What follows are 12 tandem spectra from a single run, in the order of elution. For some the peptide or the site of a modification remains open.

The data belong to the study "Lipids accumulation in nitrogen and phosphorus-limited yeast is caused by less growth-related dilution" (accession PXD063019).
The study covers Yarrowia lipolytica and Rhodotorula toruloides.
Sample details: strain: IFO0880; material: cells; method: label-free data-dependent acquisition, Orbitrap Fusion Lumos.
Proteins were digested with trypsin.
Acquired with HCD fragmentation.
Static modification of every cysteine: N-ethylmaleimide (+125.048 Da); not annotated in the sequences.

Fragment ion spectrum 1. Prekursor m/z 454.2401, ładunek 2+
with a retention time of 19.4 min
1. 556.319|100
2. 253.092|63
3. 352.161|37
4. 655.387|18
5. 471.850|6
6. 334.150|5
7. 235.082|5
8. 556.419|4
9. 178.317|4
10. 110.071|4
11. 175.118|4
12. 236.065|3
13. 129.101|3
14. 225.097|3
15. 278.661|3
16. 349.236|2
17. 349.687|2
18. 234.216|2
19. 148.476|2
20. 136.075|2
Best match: DHVPAVGGR (moderate, 75%)
Fragment annotation: 110.071: immonium H, 175.118: y(1), 225.097: a(2), 235.082: b(2)-H2O, 253.092: b(2), 278.661: y(6)(2+), 334.150: b(3)-H2O, 352.161: b(3), 556.319: y(6), 655.387: y(7)

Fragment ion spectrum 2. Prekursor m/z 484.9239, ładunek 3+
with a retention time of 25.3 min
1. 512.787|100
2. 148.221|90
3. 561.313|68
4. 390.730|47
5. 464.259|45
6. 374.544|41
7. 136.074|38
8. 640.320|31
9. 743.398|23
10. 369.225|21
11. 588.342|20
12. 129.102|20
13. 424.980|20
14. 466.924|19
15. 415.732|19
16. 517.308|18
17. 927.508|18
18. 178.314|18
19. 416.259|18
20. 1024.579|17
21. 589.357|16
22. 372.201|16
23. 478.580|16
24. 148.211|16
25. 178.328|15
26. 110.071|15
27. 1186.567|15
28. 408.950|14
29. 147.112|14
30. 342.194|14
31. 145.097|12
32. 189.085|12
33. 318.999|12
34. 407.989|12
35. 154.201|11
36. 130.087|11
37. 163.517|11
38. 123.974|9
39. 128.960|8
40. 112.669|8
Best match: ETTPPPPQHVPPR (high, 90%)
Share of listed intensity explained: 36%; Protein's organism: Rhodotorula toruloides
Fragment annotation: 110.071: immonium H, 369.225: y(3), 374.544: y(10)(3+), 415.732: y(7)(2+), 464.259: y(8)(2+), 512.787: y(9)(2+), 561.313: y(10)(2+), 927.508: y(8), 1024.579: y(9)

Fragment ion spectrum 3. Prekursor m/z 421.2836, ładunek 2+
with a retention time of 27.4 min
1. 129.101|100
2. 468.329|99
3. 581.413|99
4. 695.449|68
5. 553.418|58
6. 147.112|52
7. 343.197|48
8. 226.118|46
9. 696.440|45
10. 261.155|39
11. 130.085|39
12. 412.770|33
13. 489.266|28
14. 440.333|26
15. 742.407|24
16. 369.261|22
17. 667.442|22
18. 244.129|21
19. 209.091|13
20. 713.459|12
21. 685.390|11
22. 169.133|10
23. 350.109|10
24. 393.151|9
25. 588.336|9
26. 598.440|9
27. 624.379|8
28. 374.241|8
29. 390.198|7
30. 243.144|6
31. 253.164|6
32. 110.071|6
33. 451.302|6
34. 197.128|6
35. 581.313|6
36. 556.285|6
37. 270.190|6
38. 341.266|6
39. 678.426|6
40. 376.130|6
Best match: RLVVINK (moderate, 75%)
Fragment annotation: 129.101: y(1)-H2O, 130.085: y(1)-NH3, 147.112: y(1), 243.144: y(2)-H2O, 244.129: y(2)-NH3, 253.164: b(2)-NH3, 261.155: y(2), 270.190: b(2), 341.266: a(3), 369.261: b(3), 374.241: y(3), 412.770: precursor-NH3(2+), 440.333: a(4), 451.302: b(4)-NH3, 468.329: b(4), 553.418: a(5), 581.413: b(5), 678.426: b(6)-NH3, 695.449: b(6)

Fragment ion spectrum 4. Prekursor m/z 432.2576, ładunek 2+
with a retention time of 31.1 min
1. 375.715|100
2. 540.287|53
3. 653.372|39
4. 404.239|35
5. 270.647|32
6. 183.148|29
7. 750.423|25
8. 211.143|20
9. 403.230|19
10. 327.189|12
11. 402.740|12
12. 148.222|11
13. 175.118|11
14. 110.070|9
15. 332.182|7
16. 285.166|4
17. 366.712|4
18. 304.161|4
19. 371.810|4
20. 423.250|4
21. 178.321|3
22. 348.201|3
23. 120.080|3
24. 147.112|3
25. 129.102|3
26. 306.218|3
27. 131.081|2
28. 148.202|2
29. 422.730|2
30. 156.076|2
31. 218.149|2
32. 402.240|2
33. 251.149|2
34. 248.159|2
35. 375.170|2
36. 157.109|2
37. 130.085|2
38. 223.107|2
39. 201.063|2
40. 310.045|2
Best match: LPIHVER (high, 95%)
Share of listed intensity explained: 77%
Fragment annotation: 110.070: immonium H, 157.109: y(1)-H2O, 175.118: y(1), 183.148: a(2), 211.143: b(2), 251.149: internal IH, 270.647: y(4)(2+), 304.161: y(2), 306.218: b(3)-H2O, 327.189: y(5)(2+), 348.201: internal PIH, 366.712: y(6)-H2O(2+), 375.715: y(6)(2+), 403.230: y(3), 423.250: precursor-H2O(2+), 540.287: y(4), 653.372: y(5), 750.423: y(6)

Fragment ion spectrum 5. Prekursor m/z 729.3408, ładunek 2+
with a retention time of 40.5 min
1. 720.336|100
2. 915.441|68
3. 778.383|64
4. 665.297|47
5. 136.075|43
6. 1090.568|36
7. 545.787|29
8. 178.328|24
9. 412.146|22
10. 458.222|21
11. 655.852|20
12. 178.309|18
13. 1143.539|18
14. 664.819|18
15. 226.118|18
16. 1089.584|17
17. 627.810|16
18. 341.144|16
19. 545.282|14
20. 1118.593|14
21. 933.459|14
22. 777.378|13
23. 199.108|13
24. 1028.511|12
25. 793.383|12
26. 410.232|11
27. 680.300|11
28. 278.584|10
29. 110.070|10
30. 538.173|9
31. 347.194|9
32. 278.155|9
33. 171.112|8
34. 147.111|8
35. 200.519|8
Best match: unidentified

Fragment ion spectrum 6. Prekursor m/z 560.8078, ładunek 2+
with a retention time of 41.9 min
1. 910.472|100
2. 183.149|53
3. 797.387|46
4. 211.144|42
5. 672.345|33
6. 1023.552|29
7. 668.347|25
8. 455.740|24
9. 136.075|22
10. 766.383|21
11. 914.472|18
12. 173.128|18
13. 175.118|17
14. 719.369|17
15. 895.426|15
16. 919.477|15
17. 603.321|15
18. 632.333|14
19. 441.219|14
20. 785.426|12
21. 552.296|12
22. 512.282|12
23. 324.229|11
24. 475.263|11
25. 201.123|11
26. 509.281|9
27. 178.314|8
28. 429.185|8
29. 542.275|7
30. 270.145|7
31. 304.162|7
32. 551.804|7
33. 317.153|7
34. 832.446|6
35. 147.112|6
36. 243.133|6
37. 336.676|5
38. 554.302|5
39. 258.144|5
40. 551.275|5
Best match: IPLPSAHETR (low, 55%); alternatively PILPSAHETR (very low, 5%)
Fragment annotation for the first candidate: 175.118: y(1), 183.149: a(2), 211.144: b(2), 324.229: b(3), 455.740: y(8)(2+), 551.804: precursor-H2O(2+), 552.296: precursor-NH3(2+), 797.387: y(7), 910.472: y(8)
Apparently also in the isolation window: RPPSAYIEYQNSVR (3+, m/z 560.62): 475.263: y(4), 509.281: b(5), 603.321: y(5), 672.345: b(6), 766.383: y(6), 785.426: b(7), 895.426: y(7), 914.472: b(8)

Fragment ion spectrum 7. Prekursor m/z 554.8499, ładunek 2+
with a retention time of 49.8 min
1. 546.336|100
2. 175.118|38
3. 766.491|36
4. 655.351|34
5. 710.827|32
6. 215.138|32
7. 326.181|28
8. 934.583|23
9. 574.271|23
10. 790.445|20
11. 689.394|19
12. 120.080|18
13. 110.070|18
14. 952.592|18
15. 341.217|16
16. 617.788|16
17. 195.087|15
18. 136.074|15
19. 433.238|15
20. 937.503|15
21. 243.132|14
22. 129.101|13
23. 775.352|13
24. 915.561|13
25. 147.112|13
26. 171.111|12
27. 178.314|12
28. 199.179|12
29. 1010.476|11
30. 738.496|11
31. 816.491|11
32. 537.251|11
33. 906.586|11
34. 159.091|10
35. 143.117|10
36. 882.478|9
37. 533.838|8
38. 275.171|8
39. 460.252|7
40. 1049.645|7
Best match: RINLLGVPAR (low, 50%)
Fragment annotation: 175.118: y(1), 326.181: y(3)-NH3, 341.217: internal INL, 546.336: precursor-NH3(2+), 738.496: a(7), 766.491: b(7), 906.586: a(9), 934.583: b(9), 952.592: y(9)

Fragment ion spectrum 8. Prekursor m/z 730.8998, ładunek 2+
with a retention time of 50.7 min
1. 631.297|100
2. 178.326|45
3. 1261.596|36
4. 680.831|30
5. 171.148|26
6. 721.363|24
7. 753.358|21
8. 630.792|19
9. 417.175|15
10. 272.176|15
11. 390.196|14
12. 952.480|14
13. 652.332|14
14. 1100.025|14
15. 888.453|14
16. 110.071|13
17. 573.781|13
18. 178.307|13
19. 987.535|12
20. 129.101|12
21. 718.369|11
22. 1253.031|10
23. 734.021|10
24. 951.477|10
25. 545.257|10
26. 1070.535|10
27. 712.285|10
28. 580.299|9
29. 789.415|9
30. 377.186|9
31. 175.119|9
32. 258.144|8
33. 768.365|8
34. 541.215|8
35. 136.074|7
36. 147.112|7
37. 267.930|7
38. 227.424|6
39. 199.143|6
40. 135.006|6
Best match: no confident match

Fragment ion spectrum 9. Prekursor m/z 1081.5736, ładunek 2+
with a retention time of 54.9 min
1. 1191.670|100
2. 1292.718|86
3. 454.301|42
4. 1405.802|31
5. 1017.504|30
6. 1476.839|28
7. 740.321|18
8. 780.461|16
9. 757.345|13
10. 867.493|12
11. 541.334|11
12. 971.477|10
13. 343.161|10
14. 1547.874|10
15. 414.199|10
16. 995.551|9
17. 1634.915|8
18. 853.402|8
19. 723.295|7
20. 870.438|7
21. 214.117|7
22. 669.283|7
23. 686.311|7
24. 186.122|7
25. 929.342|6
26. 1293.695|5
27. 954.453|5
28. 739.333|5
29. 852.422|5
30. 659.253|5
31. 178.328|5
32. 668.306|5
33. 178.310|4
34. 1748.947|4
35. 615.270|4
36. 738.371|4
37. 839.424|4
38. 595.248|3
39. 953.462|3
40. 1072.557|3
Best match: unknown

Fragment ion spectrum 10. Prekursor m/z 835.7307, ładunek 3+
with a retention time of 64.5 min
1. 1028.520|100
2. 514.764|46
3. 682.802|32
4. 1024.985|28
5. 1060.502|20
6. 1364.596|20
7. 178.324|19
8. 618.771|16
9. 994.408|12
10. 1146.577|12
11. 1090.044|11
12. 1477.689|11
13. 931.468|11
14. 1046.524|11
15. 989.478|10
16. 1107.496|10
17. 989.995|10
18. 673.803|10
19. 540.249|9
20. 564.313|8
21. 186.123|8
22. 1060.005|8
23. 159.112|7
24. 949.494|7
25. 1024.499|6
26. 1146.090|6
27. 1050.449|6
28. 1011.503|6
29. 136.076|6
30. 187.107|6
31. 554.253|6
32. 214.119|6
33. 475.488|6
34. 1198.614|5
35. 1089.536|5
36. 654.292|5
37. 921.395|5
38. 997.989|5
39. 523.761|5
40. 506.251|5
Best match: no peptide assigned

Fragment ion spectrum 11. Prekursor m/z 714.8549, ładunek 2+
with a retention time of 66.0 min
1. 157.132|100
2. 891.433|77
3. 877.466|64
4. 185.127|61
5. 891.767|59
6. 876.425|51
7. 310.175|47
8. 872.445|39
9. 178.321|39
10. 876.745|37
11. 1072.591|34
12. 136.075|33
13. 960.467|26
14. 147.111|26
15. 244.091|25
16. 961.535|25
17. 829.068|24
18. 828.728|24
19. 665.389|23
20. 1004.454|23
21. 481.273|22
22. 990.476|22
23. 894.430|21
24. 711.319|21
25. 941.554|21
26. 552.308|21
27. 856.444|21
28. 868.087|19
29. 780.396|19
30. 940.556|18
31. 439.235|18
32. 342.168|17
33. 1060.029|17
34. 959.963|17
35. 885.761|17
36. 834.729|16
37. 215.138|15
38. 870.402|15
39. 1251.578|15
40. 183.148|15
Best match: no peptide assigned

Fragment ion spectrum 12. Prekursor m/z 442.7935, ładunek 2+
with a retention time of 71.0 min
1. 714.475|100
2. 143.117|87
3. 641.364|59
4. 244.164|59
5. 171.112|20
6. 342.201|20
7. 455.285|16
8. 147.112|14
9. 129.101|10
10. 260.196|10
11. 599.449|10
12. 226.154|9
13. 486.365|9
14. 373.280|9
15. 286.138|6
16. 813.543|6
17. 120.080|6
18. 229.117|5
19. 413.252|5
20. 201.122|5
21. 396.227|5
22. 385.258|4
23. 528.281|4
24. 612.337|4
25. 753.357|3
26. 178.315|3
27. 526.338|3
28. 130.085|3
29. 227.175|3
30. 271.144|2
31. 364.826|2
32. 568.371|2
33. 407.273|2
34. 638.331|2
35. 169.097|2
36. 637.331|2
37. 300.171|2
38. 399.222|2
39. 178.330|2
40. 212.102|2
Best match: IGEVILIK (moderate, 75%)
Fragment annotation: 129.101: y(1)-H2O, 130.085: y(1)-NH3, 143.117: a(2), 147.112: y(1), 171.112: b(2), 201.122: internal EV-CO, 227.175: internal IL, 229.117: internal EV, 260.196: y(2), 286.138: internal GEV, 342.201: internal EVI, 373.280: y(3), 399.222: b(4), 455.285: internal EVIL, 486.365: y(4), 714.475: y(6)